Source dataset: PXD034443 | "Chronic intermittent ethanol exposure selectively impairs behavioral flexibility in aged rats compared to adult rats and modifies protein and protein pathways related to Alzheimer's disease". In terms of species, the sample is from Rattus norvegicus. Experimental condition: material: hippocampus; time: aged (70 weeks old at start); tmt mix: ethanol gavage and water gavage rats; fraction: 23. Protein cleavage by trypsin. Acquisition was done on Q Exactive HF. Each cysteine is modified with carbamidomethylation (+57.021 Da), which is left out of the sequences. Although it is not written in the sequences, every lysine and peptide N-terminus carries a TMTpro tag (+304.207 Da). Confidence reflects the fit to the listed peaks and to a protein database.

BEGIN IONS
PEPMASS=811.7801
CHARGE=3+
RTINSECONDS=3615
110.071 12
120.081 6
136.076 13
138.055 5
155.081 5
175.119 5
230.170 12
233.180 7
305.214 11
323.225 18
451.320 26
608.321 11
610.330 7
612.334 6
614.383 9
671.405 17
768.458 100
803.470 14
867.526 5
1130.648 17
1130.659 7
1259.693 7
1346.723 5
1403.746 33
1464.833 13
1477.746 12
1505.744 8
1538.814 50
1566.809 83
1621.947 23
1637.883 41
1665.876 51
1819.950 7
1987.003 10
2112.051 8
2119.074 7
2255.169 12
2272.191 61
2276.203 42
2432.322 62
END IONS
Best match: AGRVDLVDESGYVPGYK, confident
Modified residues: only the fixed ones
Elemental formula: C97[13C]14H175N23[15N]4O33
Calculated mass: 2432.3197 Da
Error: -0.5 ppm
Intensity explained: 58%
Cleavages seen: 10 of 16
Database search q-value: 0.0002
Protein match: Tubulin polymerization-promoting protein (Tppp, D3ZQL7)
Protein positions: 189-205
Annotated peaks:
  136.076 imm. Y
  155.081 PG internal
  305.214 whole tag
  451.320 y1
  614.383 y2
  671.405 y3
  768.458 y4
  803.470 b5
  867.526 y5
  1130.648 b8
  1259.693 b9
  1346.723 b10
  1403.746 b11
  1538.814 a12
  1566.809 b12
  1637.883 a13
  1665.876 b13
  1819.950 b15